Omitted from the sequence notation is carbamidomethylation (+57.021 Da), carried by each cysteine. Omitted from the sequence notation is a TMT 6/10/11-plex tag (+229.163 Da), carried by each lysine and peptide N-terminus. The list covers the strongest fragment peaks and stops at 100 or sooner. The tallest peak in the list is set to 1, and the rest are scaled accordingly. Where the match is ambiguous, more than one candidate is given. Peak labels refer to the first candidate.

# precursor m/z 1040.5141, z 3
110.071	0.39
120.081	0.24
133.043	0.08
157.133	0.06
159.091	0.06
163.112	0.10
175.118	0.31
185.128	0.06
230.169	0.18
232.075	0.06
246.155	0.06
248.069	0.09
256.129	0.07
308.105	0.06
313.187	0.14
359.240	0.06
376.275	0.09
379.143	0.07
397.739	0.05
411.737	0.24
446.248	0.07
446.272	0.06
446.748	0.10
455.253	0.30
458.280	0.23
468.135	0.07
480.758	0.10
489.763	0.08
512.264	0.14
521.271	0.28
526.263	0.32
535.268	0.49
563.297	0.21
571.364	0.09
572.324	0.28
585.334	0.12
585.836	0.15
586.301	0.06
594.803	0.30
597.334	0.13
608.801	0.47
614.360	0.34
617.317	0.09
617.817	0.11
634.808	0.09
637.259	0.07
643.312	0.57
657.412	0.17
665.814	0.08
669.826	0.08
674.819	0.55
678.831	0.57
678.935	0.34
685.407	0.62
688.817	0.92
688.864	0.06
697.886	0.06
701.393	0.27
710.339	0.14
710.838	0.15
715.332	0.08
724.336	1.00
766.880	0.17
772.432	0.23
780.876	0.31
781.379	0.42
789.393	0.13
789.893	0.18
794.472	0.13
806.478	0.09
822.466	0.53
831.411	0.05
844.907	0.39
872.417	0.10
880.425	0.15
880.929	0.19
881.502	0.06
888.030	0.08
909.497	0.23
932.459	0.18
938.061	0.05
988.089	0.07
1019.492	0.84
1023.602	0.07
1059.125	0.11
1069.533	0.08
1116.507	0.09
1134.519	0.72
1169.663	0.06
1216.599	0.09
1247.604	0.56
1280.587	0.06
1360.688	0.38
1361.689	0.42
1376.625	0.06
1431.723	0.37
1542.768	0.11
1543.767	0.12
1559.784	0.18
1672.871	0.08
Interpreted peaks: 110.071 (immonium H), 120.081 (immonium F), 133.043 (immonium C(cam)), 157.133 (internal AL-CO), 175.118 (y1), 185.128 (internal AL), 230.169 (cleaved tag), 232.075 (internal CA), 246.155 (y2), 248.069 (internal SC), 256.129 (internal ASP), 308.105 (internal CF), 313.187 (internal ALQ), 359.240 (y3), 379.143 (internal FCA), 411.737 (b5++), 446.248 (b6-H2O++), 446.272 (y4), 455.253 (b6++), 458.280 (b2), 468.135 (internal CFC), 526.263 (b7-H2O++), 535.268 (b7++), 572.324 (b3), 597.334 (y6-NH3), 608.801 (b8++), 614.360 (y6), 657.412 (a4), 685.407 (b4), 688.817 (b9++), 701.393 (y7), 715.332 (b10-H2O++), 724.336 (b10++), 772.432 (y8), 780.876 (b11++), 781.379 (b11++ M+1), 794.472 (a5), 822.466 (b5), 844.907 (b12++), 880.425 (b13++), 880.929 (b13++ M+1), 881.502 (a6), 909.497 (b6), 932.459 (y9), 1019.492 (y10), 1069.533 (b7), 1116.507 (y11-H2O), 1134.519 (y11), 1216.599 (b8), 1247.604 (y12), 1360.688 (y13), 1361.689 (y13 M+1), 1376.625 (b9), 1431.723 (y14), 1559.784 (y15), 1672.871 (y16)
Best hit: LDNLHSCFCALQALIDSCASPASLAR (0.99)
Error: +0.1 ppm; Explained intensity: 70%; Backbone bonds with an ion: 23 of 25; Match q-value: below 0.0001

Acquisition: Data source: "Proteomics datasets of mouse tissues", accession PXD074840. Origin (species): Mus musculus. Tissue-resolved proteome and N-glycoproteome atlas of adult male and female C57BL/6N mice across many tissues. Each tissue was analysed as a TMT 11-plex set of five males and five females plus a pooled reference. The sample: strain: C57BL/6N; sex: male and female mixed in TMT set. Digestion protease: trypsin. Instrument: Orbitrap Exploris 240 (fragmentation by HCD).